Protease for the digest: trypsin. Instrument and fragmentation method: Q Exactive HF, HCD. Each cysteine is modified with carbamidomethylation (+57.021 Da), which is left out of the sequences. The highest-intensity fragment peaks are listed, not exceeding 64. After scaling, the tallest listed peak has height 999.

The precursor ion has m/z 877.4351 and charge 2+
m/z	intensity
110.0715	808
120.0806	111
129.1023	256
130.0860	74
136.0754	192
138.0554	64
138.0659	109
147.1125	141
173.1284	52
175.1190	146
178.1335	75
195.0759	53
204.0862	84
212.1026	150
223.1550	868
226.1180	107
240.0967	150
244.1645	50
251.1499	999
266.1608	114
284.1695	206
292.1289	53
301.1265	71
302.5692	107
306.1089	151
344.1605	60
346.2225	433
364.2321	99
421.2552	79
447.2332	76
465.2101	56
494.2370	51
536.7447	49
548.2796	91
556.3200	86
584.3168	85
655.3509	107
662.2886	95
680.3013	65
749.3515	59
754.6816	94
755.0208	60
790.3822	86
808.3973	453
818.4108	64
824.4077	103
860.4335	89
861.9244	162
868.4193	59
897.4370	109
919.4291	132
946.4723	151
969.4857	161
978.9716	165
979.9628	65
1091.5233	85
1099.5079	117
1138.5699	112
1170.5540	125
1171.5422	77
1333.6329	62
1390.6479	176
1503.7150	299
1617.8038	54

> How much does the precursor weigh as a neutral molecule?
Applying (m/z − 1.00728) × 2 yields 1752.856 Da.

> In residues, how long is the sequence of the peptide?
A total of 14 residues.

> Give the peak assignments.
- 147.11: y1
- 284.17: y2
- 447.23: y3
- 548.28: y4
- 808.40: y6
- 1099.51: y8
- 1170.55: y9
- 1333.63: y10
- 1390.65: y11
- 1503.72: y12
- 251.15: b2
- 364.23: b3
- 421.26: b4
- 584.32: b5
- 655.35: b6
- 818.41: b7
- 946.47: b8
- 129.10: y1-H2O
- 130.09: y1-NH3
- 266.16: y2-H2O
- 790.38: y6-H2O
- 919.43: y7-NH3
- 346.22: b3-H2O
- 223.16: a2
- 556.32: a5
- 868.42: precursor-H2O++
- 226.12: int. QP
- 292.13: int. YQ
- 301.13: int. YH
- 662.29: int. PYTYH
- 110.07: Imm-H
- 136.08: Imm-Y

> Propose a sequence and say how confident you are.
{"HLLGYAYQPYTYHK": "99%"}